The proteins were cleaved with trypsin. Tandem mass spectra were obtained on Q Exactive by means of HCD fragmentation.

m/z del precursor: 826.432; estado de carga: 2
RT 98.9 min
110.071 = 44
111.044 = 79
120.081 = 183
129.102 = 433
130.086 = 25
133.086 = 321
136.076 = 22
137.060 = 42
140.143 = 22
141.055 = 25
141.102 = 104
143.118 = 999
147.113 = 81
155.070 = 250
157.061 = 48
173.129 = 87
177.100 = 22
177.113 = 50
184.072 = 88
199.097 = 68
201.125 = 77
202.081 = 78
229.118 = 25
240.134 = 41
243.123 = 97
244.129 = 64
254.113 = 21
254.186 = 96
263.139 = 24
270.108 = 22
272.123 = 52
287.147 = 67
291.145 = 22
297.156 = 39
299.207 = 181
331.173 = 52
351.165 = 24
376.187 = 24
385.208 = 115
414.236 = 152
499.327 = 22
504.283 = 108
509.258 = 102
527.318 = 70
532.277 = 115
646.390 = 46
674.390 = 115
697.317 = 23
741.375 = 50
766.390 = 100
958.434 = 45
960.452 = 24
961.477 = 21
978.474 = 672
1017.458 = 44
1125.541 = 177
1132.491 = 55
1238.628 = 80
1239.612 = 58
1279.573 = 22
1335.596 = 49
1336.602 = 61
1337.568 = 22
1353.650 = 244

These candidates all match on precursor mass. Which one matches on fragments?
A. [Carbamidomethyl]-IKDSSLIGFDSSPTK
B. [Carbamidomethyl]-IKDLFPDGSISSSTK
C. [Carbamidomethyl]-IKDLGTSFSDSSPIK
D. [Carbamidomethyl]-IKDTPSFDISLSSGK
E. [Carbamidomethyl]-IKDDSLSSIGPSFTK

Answer: B, [Carbamidomethyl]-IKDLFPDGSISSSTK. Count the b and y ions that match: 6 for A, 12 for B, 8 for C, 7 for D and 6 for E.

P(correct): 0.85
Fragment matches: 120.081: immonium F; 129.102: y1-H2O; 130.086: y1-NH3; 143.118: a1; 147.113: y1; 173.129: internal-SI-CO; 201.125: internal-SI; 229.118: internal-DL; 244.129: internal-KD; 270.108: internal-PDG; 299.207: b2; 376.187: internal-DLF; 414.236: b3; 499.327: a4; 504.283: internal-KDLF; 509.258: y5; 527.318: b4; 646.390: a5; 674.390: b5; 741.375: y14^2+; 766.390: y8; 960.452: y10-H2O; 978.474: y10; 1125.541: y11; 1238.628: y12; 1353.650: y13